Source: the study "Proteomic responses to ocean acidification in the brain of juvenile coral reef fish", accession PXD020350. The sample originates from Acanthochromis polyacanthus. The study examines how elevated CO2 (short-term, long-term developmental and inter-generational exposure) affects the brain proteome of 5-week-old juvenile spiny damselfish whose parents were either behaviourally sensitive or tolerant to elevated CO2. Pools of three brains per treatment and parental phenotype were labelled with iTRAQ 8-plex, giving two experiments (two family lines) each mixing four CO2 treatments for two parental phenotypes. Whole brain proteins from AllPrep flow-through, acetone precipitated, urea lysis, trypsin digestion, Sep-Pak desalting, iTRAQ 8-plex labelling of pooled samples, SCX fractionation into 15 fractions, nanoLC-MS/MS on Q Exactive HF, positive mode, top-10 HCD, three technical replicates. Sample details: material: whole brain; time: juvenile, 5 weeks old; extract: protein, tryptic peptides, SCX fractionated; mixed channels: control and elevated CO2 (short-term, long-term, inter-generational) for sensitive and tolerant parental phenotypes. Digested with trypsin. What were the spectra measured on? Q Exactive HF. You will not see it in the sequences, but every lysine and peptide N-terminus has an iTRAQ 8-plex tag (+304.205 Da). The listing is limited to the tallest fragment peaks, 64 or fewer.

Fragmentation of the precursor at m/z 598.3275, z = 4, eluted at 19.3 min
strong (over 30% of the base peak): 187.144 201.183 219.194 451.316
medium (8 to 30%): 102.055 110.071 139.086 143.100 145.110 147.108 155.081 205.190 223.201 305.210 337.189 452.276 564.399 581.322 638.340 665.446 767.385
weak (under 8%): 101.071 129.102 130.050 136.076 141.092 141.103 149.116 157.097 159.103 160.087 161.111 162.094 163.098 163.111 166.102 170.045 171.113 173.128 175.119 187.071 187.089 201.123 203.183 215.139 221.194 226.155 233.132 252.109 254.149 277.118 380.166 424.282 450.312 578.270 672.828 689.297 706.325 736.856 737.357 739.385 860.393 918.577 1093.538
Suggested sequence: FEGEPTQHNQPGVTLK
Reliability: almost certain, 99%
Theoretical neutral mass: 2389.2851 Da; Order not shown by the fragments: P5-Q7, H8-N9, P11-V13
Fragment matches: immonium Q 101.071, immonium E 102.055, immonium H 110.071, internal PGV 254.149, whole tag 305.210, internal QHN 380.166, a1 424.282, y1 451.316, b1 452.276, y2 564.399, b2 581.322, b3 638.340, y3 665.446, b9++ 672.828, internal PTQHNQ 706.325, b10++ 736.856, b10++ iso1 737.357, a4 739.385, b4 767.385, y6 918.577, b7 1093.538